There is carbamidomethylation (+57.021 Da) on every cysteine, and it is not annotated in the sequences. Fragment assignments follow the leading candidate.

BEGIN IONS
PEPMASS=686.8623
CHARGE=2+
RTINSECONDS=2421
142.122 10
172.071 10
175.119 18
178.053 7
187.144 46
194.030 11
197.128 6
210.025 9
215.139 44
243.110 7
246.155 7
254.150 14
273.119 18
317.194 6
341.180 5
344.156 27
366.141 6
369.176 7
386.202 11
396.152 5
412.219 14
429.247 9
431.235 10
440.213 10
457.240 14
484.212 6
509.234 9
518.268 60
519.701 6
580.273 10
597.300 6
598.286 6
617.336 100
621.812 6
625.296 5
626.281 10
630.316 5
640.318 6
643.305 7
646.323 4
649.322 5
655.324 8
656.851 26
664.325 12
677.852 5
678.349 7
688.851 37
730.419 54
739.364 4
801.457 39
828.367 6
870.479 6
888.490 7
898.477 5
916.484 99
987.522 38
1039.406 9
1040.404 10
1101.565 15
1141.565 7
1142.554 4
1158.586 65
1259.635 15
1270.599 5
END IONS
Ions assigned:
y1 +R	175.119
y2 +A	246.155
y3 +A	317.194
y4 +N	431.235
y5 +S	518.268
y6 +V	617.336
y7 +I	730.419
y8 +A	801.457
y9 +S(fo)	916.484
y10 +A	987.522
y11 +N	1101.565
y12 +G	1158.586
y13 +T	1259.635
y13²⁺	630.316
b2 +IT	215.139
b4 +GN	386.202
b5 +A	457.240
b7 +S(fo)A	643.305
y9-H2O	898.477
y12-NH3	1141.565
y13-NH3²⁺	621.812
b2-H2O	197.128
b3-H2O	254.150
b4-NH3	369.176
b5-NH3	440.213
b7-H2O	625.296
b7-NH3	626.281
b8-NH3	739.364
a2	187.144
a5	429.247
precursor-H2O²⁺	677.852
precursor-NH3²⁺	678.349
internal-GN	172.071
internal-GNA	243.110
internal-TGN	273.119
internal-TGNA	344.156
Putative peptide: ITGNAS(fo)AIVSNAAR (probable)
Elemental formula: C56H97N19O21
Calculated mass: 1371.7106 Da
Mass error: -0.4 ppm
Matched intensity: 76%
Bond coverage: 13 of 13
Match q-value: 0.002
Source protein: C-phycocyanin beta subunit (cpcB, Q54714)
Location: 44-57
Neutral mass: 1371.710 Da

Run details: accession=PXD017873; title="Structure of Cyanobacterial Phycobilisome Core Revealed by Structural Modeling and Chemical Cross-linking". Sample species: Synechocystis sp. PCC 6803 substr. GT-S. Recorded for this sample: treatment: BS3 chemical cross-linking. Proteins were subjected to digestion with trypsin. Tandem mass spectra were obtained on Q Exactive HF.